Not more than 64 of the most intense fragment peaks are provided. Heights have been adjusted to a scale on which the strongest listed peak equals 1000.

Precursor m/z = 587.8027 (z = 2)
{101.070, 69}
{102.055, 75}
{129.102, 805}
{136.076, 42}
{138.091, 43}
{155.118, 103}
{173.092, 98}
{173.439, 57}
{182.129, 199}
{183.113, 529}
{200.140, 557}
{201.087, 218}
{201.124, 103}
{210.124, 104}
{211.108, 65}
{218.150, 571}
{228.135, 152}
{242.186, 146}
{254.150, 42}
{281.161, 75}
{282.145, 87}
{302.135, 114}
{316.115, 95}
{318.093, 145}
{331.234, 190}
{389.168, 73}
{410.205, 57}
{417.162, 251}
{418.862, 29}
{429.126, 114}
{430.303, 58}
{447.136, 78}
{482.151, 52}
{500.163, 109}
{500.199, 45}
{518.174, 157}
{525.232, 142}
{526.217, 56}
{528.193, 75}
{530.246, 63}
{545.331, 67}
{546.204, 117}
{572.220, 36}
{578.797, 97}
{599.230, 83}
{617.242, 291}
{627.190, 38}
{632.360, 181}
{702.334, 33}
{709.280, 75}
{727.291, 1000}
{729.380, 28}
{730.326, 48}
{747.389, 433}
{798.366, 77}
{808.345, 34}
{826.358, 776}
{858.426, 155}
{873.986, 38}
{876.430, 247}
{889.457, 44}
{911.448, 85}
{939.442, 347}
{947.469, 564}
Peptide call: QVAEDSDVIKA
Posterior probability: 0.99
Formula: C49H83N13O20
Share of listed intensity explained: 68%
Cleavages seen: 8 of 10
Precursor neutral mass: 1173.591 Da
Order taken from the database: Q1-V2, K10-A11
Peaks accounted for:
218.15  y2
331.23  y3
430.30  y4
545.33  y5
632.36  y6
747.39  y7
876.43  y8
947.47  y9
228.14  b2
201.12  y2-NH3
729.38  y7-H2O
858.43  y8-H2O
210.12  b2-H2O
211.11  b2-NH3
281.16  b3-H2O
282.15  b3-NH3
410.21  b4-H2O
525.23  b5-H2O
526.22  b5-NH3
727.29  b7-H2O
826.36  b8-H2O
939.44  b9-H2O
101.07  a1
200.14  a2
578.80  prec-H2O^2
173.09  internal AE-CO
201.09  internal AE
242.19  internal IK
302.14  internal SDV
316.12  internal AED
318.09  internal DSD
417.16  internal DSDV
447.14  internal EDSD
102.06  imm. E

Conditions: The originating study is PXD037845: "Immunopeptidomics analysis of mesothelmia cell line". Sample origin: Homo sapiens. Protease treatment was omitted before the peptides were measured. MS used: Orbitrap Fusion.